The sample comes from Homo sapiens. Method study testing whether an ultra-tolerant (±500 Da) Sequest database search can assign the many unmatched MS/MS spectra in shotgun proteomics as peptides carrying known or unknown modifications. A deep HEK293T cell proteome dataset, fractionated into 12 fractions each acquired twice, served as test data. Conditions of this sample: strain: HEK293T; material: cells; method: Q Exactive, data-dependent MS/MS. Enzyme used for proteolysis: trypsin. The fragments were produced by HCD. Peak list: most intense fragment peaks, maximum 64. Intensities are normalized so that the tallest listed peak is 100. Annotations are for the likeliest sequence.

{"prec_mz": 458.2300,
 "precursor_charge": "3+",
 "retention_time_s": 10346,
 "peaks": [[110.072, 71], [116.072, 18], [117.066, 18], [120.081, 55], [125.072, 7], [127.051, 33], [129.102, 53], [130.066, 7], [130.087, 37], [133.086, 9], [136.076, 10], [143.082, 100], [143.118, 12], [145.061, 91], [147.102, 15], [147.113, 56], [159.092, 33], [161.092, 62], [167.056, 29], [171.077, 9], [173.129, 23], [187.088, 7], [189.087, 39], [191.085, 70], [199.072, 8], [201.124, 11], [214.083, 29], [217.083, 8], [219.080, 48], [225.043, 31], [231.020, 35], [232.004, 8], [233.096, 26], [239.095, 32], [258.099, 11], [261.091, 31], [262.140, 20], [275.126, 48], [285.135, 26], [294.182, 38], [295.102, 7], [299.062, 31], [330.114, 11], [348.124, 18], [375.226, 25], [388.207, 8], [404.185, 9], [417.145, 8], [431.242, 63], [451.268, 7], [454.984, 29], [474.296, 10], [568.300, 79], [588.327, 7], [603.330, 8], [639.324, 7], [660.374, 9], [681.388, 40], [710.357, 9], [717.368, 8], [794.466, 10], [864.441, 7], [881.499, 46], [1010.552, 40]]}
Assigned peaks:
y1 +K: 147.113
y2 +F: 294.182
y3 +H: 431.242
y4 +H: 568.300
y5 +I: 681.388
y6 +L: 794.466
y7 +S: 881.499
y8 +E: 1010.552
b1 +(carb)-T: 145.061
y1-H2O: 129.102
y1-NH3: 130.087
b2-H2O: 214.083
a1: 117.066
int SME-H2O: 330.114
int SME: 348.124
int IHH: 388.207
int SLIH: 451.268
immonium H: 110.072
immonium F: 120.081
Match: (carb)-TSMESLIHHFK, probability 99%
Error: +5.6 ppm
Intensity explained: 43%
Cleavages seen: 9 of 10
Source protein: NADH dehydrogenase [ubiquinone] iron-sulfur protein 2, mitochondrial (NDUFS2, O75306)
Organism: Homo sapiens
Observed mass: 1371.668 Da